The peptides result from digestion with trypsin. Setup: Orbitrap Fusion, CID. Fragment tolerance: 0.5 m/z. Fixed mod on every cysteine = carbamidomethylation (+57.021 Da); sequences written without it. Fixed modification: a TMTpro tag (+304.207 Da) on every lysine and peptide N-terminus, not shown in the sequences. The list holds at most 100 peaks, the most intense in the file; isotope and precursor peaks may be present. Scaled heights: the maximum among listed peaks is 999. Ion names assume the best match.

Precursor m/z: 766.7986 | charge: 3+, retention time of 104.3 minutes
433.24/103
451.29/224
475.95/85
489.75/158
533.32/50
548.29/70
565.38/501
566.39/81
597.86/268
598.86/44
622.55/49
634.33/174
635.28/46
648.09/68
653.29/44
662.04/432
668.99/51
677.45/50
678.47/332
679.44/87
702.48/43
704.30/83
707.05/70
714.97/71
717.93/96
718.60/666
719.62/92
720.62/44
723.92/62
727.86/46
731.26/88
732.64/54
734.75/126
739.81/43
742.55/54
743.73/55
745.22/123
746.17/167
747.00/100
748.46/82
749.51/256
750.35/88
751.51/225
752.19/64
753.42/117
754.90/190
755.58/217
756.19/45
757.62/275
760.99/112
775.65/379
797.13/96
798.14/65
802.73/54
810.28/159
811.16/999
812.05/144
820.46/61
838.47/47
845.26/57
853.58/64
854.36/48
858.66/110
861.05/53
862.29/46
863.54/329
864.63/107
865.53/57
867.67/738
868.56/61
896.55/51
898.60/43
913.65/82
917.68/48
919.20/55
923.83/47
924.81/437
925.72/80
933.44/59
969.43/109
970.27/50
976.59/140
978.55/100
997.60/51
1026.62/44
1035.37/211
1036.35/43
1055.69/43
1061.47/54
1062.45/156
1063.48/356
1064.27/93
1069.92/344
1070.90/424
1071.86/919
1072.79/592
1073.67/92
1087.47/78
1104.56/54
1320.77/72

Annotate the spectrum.
451.29 y1 | 565.38 y2 | 678.47 y3 | 749.51 y4 | 863.54 y5 | 976.59 y6 | 1320.77 y9 | 978.55 b3 | 489.75 b3(2+) | 533.32 b4(2+) | 597.86 b5(2+) | 662.04 b6(2+) | 718.60 b7(2+) | 775.65 b8(2+) | 811.16 b9(2+) | 867.67 b10(2+) | 924.81 b11(2+) | 858.66 b10-18(2+) | 433.24 b2(2+) or y1-18 | 760.99 precursor-18(3+) | 566.39 y2 isotope | 679.44 y3 isotope | 750.35 y4 isotope | 864.63 y5 isotope

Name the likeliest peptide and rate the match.
KQISEQLNALNK [99%]

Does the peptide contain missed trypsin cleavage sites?
Uncut after K1; total 1.

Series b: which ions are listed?
b3, b4, b5, b6, b7, b8, b9, b10 and b11.

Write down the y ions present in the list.
y1, y2, y3, y4, y5, y6 and y9.